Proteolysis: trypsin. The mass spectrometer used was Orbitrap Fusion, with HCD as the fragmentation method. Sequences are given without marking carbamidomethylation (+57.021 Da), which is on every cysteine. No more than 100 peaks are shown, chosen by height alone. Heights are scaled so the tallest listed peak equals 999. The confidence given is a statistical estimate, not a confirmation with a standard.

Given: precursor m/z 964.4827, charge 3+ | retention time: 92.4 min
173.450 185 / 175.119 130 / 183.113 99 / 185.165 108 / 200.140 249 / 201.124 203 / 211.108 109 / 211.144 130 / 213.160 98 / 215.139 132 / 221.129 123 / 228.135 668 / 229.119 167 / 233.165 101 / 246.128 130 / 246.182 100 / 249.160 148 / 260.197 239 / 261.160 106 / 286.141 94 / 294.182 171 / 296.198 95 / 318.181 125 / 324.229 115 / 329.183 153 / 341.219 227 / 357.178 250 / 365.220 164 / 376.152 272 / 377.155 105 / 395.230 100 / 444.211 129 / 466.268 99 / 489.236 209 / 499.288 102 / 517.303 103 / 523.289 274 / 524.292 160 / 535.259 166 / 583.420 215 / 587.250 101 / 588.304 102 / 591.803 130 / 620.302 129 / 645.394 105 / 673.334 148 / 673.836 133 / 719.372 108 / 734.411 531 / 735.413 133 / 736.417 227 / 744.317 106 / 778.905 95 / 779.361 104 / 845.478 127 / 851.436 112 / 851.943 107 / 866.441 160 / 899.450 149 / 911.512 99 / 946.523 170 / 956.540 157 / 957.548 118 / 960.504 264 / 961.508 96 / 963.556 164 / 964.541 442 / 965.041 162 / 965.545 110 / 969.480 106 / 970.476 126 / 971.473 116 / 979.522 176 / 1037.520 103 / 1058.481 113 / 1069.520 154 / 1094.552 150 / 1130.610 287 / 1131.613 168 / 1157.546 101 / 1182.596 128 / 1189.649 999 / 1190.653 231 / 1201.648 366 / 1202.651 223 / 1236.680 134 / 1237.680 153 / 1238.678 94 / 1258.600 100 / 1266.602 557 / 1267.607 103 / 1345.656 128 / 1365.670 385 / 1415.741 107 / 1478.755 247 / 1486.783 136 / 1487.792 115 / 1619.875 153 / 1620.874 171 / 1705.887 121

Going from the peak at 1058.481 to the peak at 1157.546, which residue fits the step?
The match is valine (V): gap 99.065, residue mass 99.068.

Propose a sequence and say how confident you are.
AKEN[Deamidated]GENISNVTFADVAGIDEAKQELK (0.90)

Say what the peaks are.
183.113 b2-NH3+
200.140 b2+
260.197 y2+
329.183 b3+
444.211 b4+
499.288 y4-H2O+
517.303 y4+
645.394 y5+
744.317 b7+
845.478 y7+
960.504 y8+
961.508 y8+ iso1
1058.481 b10+
1130.610 y10+
1131.613 y10+ iso1
1157.546 b11+
1201.648 y11+
1202.651 y11+ iso1
1258.600 b12+
1415.741 y13+
1486.783 y14+
1487.792 y14+ iso1

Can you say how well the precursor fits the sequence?
The expected m/z is 964.4805, making the error +2.3 ppm.

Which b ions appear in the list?
b2, b3, b4, b7, b10, b11 and b12.

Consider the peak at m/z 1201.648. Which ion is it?
Assignment for m/z 1201.648: y11+, i.e. the last 11 residues (AGIDEAKQELK), charge 1+.

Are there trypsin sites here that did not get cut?
2, located after K2 and K23.